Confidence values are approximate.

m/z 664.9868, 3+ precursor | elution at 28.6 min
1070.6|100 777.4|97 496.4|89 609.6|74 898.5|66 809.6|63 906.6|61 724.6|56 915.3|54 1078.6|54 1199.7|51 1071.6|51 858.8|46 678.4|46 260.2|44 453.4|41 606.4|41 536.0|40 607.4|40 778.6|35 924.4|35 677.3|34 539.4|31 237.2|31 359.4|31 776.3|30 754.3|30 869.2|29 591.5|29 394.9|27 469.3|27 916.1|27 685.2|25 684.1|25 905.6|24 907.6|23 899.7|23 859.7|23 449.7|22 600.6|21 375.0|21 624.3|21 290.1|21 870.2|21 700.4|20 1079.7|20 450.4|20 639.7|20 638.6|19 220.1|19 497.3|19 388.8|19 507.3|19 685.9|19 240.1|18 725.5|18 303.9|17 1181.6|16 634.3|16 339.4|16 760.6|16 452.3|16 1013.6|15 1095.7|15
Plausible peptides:
* QQTEHAVEGDC[Propionamide]DIHVLK: 0.90
Monoisotopic mass: 1991.9371 Da
Cleavages seen: 12 of 16
Measured neutral mass: 1991.939 Da
Residues the ladder does not order: T3-E4, A6-V7, L16-K17
Labelled peaks: 260.2 -> y2, 359.4 -> y3, 496.4 -> y4, 609.6 -> y5, 724.6 -> y6, 898.5 -> y7, 1013.6 -> y8, 507.3 -> y8++, 1070.6 -> y9, 536.0 -> y9++, 1199.7 -> y10, 600.6 -> y10++, 754.3 -> y13++, 869.2 -> y15++, 624.3 -> b5, 1095.7 -> b10, 469.3 -> b4-H2O, 678.4 -> b6-NH3, 453.4 -> b8-H2O++, 684.1 -> b12-H2O++, 591.5 -> y5-H2O or y10-H2O++, 497.3 -> y4 iso1, 725.5 -> y6 iso1, 899.7 -> y7 iso1, 1071.6 -> y9 iso1

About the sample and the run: The origin of the sample is Ovis aries. The study examines how chronic oral bisphenol S exposure (0 or 50 µg/kg/day) affects the granulosa cell proteome of ewes on restricted or well-fed diets, in a 2x2 design with 4 pooled biological replicates per group. Experimental condition: strain: Ile-de-France; material: granulosa cells from preovulatory follicles; fraction: gel band 2. The proteins were cleaved with trypsin. Analysis was carried out on LTQ Orbitrap Velos. Fragment m/z values are accurate only to about 0.5.